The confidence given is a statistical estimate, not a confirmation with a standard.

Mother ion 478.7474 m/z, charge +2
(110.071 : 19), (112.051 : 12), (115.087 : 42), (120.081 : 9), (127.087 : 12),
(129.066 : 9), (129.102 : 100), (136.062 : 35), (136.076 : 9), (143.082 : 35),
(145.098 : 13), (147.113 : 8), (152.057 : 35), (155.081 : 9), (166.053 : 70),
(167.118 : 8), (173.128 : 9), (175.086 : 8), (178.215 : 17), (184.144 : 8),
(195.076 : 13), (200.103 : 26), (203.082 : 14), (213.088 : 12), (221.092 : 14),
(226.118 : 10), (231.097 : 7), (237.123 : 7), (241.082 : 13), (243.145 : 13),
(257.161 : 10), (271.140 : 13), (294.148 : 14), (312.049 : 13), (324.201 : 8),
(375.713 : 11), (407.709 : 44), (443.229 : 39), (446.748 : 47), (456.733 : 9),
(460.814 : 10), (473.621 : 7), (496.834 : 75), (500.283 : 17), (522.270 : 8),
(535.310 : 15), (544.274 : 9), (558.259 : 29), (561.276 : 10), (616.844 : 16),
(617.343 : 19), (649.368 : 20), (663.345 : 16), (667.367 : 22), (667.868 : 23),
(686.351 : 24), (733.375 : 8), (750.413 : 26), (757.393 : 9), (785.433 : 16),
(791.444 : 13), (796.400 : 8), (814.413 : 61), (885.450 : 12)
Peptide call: AAGAKTYKM(+15.99) 0.99
Monoisotopic mass: 955.4797 Da; Mass error: +0.6 ppm; Bonds covered: 8 of 8; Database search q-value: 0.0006; Neutral mass: 955.480 Da
Marked peaks: 166.053: y(1), 814.413: y(7), 446.748: precursor-CH4SO(2+), 407.709: y(7)(2+), 115.087: a(2), 443.229: y(8)(2+), 143.082: b(2), 558.259: y(4), 200.103: b(3), 750.413: y(7)-CH4SO, 686.351: y(5), 500.283: b(6), 663.345: b(7), 294.148: y(2), 243.145: a(4), 791.444: b(8), 271.140: b(4), 885.450: y(8), 375.713: y(7)-CH4SO(2+), 257.161: internal GAK, 136.076: imm(Y), 757.393: y(6), 796.400: y(7)-H2O

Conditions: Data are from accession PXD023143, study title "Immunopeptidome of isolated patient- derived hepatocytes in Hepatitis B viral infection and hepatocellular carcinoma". This sample is of Homo sapiens origin. Conditions of this sample: extract: HLA-I bound peptides (immunoprecipitation). Protease: none. Fragmentation: HCD; instrument: Orbitrap Fusion Lumos.